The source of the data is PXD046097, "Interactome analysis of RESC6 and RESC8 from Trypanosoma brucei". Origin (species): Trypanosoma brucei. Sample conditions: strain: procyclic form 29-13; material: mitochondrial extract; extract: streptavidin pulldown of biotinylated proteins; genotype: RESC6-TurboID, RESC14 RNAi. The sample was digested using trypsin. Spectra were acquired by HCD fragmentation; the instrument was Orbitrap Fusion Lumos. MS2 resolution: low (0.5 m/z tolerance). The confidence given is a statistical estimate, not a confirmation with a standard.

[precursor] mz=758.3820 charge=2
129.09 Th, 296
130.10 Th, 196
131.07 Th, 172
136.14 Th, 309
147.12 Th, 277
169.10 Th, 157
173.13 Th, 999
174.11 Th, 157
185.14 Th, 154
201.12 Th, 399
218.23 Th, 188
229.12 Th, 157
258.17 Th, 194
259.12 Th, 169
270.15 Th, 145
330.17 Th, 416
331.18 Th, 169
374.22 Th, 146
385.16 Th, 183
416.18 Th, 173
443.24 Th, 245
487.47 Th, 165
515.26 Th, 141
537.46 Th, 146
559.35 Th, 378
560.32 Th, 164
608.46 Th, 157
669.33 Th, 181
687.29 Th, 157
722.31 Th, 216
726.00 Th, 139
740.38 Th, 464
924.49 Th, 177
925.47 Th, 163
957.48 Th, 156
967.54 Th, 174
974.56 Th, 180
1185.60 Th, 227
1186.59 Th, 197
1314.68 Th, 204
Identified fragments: 147.12 = y1 +K | 218.23 = y2 +A | 559.35 = y5 +PMI | 974.56 = y8 +HYD | 537.46 = y9 2+ +V | 330.17 = b3 +DDV | 443.24 = b4 +L | 957.48 = b8 | 1185.60 = b10 +PM | 129.09 = y1-H2O | 201.12 = y2-NH3 | 136.14 = Imm-Y | 560.32 = y5 isotope
First choice: DDVLVHYDPMIAK
Certainty: confident, 99%
Mods: none | Elemental formula: C68H106N16O21S | Share of listed intensity explained: 37% | Bonds covered: 7 of 12 | Neutral mass: 1514.749 Da | Peptide ends: one end was not made by the enzyme | Order taken from the database: D1-V3, H6-D8, P9-M10